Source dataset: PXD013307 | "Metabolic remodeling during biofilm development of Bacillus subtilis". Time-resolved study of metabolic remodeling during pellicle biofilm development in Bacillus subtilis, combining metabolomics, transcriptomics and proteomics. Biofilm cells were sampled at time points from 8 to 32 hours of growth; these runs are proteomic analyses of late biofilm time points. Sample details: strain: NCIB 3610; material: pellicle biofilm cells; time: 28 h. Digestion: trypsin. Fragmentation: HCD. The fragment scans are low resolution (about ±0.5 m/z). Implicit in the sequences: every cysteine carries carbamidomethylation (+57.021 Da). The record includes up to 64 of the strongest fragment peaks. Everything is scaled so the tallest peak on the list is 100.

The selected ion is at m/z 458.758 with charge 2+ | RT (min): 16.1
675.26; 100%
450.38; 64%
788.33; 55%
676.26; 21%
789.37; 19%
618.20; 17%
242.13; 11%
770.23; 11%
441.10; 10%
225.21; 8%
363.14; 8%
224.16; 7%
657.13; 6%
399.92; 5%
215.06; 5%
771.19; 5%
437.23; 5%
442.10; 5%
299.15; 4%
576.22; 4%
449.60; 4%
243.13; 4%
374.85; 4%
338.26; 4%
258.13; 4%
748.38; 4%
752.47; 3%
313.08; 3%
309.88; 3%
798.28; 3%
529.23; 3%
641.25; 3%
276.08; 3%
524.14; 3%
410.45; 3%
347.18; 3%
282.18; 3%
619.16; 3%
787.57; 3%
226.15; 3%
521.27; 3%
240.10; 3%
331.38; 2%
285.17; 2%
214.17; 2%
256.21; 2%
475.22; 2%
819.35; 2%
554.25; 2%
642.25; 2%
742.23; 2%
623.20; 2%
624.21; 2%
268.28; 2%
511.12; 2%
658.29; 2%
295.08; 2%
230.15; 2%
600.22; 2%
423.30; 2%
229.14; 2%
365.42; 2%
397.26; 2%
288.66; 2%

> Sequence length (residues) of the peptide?
9 residues long.

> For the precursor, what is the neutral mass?
Multiplying (m/z − 1.00728) by 2 gives a neutral mass of 915.501 Da.

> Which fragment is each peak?
214.17 is a2 | 224.16 is b2-H2O | 242.13 is b2 | 258.13 is y2-H2O | 276.08 is y2 | 282.18 is b3-NH3 | 299.15 is b3 | 363.14 is y3 | 521.27 is y5 | 554.25 is b6 | 600.22 is y6-H2O | 618.20 is y6 | 619.16 is y6 isotope | 623.20 is b7-H2O | 641.25 is b7 | 675.26 is y7 | 676.26 is y7 isotope | 770.23 is b8 | 771.19 is b8 isotope | 788.33 is y8 | 789.37 is y8 isotope

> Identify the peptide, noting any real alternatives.
KLGPASSEK (prob. 99%)

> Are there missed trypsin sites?
Missed cleavage count: 1; located after K1.

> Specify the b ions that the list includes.
b2, b3, b6, b7 and b8.